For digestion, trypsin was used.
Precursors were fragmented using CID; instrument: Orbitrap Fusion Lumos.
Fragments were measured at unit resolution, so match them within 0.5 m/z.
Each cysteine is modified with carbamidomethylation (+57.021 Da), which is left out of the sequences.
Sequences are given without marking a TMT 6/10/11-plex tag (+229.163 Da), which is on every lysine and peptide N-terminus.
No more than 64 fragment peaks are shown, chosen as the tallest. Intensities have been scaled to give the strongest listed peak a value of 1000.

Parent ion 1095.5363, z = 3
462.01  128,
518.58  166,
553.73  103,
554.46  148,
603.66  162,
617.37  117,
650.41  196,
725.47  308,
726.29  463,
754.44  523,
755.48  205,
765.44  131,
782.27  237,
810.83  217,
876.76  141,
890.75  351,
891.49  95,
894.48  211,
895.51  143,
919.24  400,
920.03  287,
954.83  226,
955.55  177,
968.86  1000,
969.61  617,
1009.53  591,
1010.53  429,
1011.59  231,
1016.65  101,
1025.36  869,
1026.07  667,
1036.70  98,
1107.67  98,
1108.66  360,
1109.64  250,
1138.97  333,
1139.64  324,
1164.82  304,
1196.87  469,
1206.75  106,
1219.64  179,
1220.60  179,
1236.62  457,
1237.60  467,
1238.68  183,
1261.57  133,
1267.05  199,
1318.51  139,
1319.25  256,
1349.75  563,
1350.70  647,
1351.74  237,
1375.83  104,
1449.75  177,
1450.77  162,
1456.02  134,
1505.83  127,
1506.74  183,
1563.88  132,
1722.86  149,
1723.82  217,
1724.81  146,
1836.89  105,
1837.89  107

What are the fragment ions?
462.01 [b7^2]; 518.58 [b8^2]; 603.66 [b10^2]; 617.37 [b4]; 650.41 [y3]; 725.47 [b12^2]; 754.44 [b5]; 755.48 [b5 M+1]; 765.44 [y4]; 782.27 [b13^2]; 810.83 [b14^2]; 890.75 [b15^2]; 894.48 [y5]; 895.51 [y5 M+1]; 919.24 [b16^2]; 968.86 [b17^2]; 1009.53 [y6]; 1010.53 [y6 M+1]; 1025.36 [b18^2]; 1108.66 [y7]; 1109.64 [y7 M+1]; 1138.97 [b20^2]; 1219.64 [y8-NH3]; 1236.62 [y8]; 1318.51 [b23^2]; 1349.75 [y9]; 1449.75 [b12]; 1450.77 [b12 M+1]; 1505.83 [y11]; 1722.86 [y13]; 1836.89 [b16]; 1837.89 [b16 M+1]

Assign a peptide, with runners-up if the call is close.
SEGNHPALAVEDLGCGVIQVDEDNCK
Chance of being right: 99%

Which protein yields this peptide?
CASP8-associated protein 2 (CASP8AP2, Q9UKL3), residues 1750 to 1775.

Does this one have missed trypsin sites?
There are none.

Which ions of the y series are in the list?
y3, y4, y5, y6, y7, y8, y9, y11 and y13.

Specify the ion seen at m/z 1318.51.
The ion b23^2 accounts for m/z 1318.51: the first 23 residues (SEGNHPALAVEDLGCGVIQVDED), charge 2+.